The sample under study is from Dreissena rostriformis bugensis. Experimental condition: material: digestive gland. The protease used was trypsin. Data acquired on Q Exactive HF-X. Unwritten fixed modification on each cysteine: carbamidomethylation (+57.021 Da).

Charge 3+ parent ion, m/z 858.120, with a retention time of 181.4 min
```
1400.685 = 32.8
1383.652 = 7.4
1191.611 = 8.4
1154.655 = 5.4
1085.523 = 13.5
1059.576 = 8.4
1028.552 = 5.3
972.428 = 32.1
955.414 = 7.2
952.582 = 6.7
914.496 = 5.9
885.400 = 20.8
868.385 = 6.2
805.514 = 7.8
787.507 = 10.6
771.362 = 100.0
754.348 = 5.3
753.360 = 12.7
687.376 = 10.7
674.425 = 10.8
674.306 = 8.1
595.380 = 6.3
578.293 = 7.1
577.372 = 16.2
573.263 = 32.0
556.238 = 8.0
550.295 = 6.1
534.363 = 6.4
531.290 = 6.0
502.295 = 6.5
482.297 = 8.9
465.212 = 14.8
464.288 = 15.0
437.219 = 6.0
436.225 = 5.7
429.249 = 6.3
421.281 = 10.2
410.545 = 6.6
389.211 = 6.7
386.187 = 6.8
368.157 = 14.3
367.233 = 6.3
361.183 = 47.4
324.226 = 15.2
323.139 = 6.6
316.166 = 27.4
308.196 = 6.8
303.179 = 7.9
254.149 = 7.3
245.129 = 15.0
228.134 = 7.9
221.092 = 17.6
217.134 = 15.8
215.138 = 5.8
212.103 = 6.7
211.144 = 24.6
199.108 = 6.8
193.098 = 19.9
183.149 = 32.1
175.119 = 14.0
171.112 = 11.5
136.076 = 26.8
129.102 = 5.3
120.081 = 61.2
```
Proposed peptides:
- GYFPLPIIGTLPFALSNPTPDGER 0.99
Matched intensity: 81%
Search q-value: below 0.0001
From protein: Cytochrome P450 (DPMN_106583, A0A9D4QIP6)
Position in protein: 43-66
Stretches of unproven order: G1-Y2, P6-T10, P12-A14, P20-D21, G22-E23
Peak identities: y7+ (771.36) | immonium F (120.08) | y3+ (361.18) | y13+ (1400.69) | internal PL-CO (183.15) | y9+ (972.43) | y5+ (573.26) | internal PFA (316.17) | immonium Y (136.08) | internal PL (211.14) | y8+ (885.40) | a2+ (193.10) | b2+ (221.09) | internal FP-CO (217.13) | internal LPI (324.23) | internal FP (245.13) | b4+ (465.21) | b3+ (368.16) | y1+ (175.12) | y10+ (1085.52) | y7-H2O+ (753.36) | internal IG (171.11) | internal PLPI (421.28) | internal PIIGT (482.30) | b10+ (1059.58) | y6+ (674.31) | y5-NH3+ (556.24) | y13-NH3+ (1383.65) | y9-NH3+ (955.41) | b5+ (578.29) | internal PLP (308.20) | internal PT (199.11) | y7++ (386.19) | internal NP (212.10) | internal PLPII (534.36) | internal LPFA (429.25) | internal PIIGTL (595.38) | y8-NH3+ (868.39) | a4+ (437.22) | internal TL (215.14) | b11-H2O+ (1154.66) | y7-NH3+ (754.35)